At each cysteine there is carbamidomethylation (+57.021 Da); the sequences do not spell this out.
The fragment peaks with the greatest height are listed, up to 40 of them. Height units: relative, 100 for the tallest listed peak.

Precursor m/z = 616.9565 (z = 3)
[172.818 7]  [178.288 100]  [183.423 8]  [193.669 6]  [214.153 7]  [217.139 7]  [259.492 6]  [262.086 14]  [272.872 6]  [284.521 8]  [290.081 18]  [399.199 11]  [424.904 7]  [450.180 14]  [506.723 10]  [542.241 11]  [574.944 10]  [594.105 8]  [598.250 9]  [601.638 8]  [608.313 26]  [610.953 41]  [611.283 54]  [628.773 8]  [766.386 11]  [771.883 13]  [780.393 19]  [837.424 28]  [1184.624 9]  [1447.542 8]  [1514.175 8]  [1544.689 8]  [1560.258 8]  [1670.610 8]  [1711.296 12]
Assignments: y3+ (399.199); y7+ (766.386); y8+ (837.424); y11+ (1184.624); y14++ (780.393); b2+ (290.081); b7++ (450.180); b8++ (506.723); b9++ (542.241); y14-NH3++ (771.883); a2+ (262.086); prec-H2O+++ (610.953); prec-NH3+++ (611.283)
Best hit: CECSKPHIANGPVHDK (high, 90%)
Elemental formula: C76H121N25O25S2 | Calculated monoisotopic mass: 1847.8407 Da | Mass error: +3.8 ppm | Intensity explained: 47% | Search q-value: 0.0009 | Source protein: Uncharacterized protein YjjI (yjjI, P37342) | Location: 209-224 | Measured neutral mass: 1847.848 Da | Residues the ladder does not order: C1-E2, C3-K5, P6-H7, N10-V13, H14-K16

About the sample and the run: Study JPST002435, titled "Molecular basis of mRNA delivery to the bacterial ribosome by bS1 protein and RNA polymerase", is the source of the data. Sample: Escherichia coli. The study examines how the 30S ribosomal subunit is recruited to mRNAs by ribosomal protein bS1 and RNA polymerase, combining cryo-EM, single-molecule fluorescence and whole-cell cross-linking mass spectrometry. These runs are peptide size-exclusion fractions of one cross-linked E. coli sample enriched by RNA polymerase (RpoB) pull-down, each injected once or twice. Sample conditions: fraction: peptide SEC fraction 10. The enzyme used for digestion was trypsin. The instrument in this experiment was Orbitrap Fusion Lumos; ions were fragmented by HCD.